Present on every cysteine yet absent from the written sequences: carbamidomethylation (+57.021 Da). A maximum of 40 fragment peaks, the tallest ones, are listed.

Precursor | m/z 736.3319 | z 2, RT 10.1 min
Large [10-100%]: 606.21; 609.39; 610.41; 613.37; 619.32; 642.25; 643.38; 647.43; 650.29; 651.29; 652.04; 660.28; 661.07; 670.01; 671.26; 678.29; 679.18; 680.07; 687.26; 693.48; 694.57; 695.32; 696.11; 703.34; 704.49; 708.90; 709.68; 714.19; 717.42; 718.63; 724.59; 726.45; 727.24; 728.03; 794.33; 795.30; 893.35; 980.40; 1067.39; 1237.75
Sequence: IGSM[Oxidation]SSVTSNKETD (0.99)
Mods: oxidation on M4; Elemental formula: C57H98N16O27S; Monoisotopic mass: 1470.6508 Da; Error: -1.1 ppm; Intensity explained: 32%; Backbone bonds with an ion: 6 of 13; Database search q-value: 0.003; Protein match: Protein ITPRID2 (ITPRID2, P28290); Position in protein: 268-281; Cleavage: one end was not made by the enzyme; Order not fixed by the main ion series: I1-G2, S3-M4, T8-S9, N10-T13
Assigned peaks:
| m/z | ion |
|---|---|
| 606.21 | y5 |
| 794.33 | y7 |
| 893.35 | y8 |
| 1067.39 | y10 |
| 651.29 | y12^2+ |
| 678.29 | b7 |
| 670.01 | b13^2+ |
| 660.28 | b7-18 |
| 650.29 | a7 |
| 980.40 | y9 or b10 |
| 727.24 | p-18^2+ |
| 795.30 | y7 isotope |

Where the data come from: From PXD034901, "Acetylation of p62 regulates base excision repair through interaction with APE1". Sample organism: Homo sapiens. Sample conditions: material: cells; genotype: Flag-p62 K264Q (acetylation-mimic) expression; treatment: pull-down bait Flag-p62-K264Q; extract: Flag-M2 affinity purification. Proteolysis: trypsin. Acquired on LTQ Orbitrap Elite with CID. Fragment m/z values are accurate only to about 0.5.